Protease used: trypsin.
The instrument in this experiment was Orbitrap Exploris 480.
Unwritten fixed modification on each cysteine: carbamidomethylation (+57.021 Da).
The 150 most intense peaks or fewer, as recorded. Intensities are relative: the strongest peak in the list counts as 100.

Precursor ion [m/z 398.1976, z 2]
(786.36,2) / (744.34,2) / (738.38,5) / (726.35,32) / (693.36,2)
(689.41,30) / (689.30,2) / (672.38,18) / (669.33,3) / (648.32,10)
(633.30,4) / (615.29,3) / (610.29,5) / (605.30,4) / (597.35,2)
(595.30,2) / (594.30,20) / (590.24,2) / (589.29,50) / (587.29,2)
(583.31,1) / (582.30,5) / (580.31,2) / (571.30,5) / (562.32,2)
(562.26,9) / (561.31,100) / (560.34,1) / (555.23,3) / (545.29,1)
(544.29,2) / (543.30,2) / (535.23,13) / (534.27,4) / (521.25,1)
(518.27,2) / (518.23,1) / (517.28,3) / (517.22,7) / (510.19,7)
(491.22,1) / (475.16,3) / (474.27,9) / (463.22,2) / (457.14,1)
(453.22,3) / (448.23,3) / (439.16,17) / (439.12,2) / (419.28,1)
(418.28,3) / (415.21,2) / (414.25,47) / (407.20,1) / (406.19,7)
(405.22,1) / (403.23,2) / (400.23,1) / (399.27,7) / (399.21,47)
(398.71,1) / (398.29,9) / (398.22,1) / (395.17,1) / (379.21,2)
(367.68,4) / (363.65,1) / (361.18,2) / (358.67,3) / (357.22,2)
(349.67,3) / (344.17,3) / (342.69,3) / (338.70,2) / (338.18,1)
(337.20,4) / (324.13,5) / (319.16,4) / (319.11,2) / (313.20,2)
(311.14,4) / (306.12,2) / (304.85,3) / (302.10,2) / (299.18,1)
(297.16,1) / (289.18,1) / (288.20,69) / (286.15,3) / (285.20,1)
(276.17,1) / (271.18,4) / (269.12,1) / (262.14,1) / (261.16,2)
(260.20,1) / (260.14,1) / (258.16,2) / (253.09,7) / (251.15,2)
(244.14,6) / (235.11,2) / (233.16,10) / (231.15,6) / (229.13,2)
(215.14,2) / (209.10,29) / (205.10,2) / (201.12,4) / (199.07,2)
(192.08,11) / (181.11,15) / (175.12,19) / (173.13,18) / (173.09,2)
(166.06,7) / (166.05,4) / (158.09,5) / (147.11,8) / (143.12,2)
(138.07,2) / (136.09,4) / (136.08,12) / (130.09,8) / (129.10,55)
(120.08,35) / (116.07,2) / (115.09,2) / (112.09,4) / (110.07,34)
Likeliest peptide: FLESGDK
Certainty: fairly high, 90%
Other contenders: none
Formula: C35H54N8O13 | Calculated monoisotopic mass: 794.3810 Da | Intensity explained: 16% | Bond coverage: 6 of 6
Identified fragments:
ion	m/z
imm. F	120.08
y1-H2O	129.10
y1-NH3	130.09
y1	147.11
a2	233.16
b2	261.16
y2	262.14
y3	319.16
y4	406.19
y4 13C	407.20
y5-H2O	517.22
y5-H2O 13C	518.23
y5	535.23
y6	648.32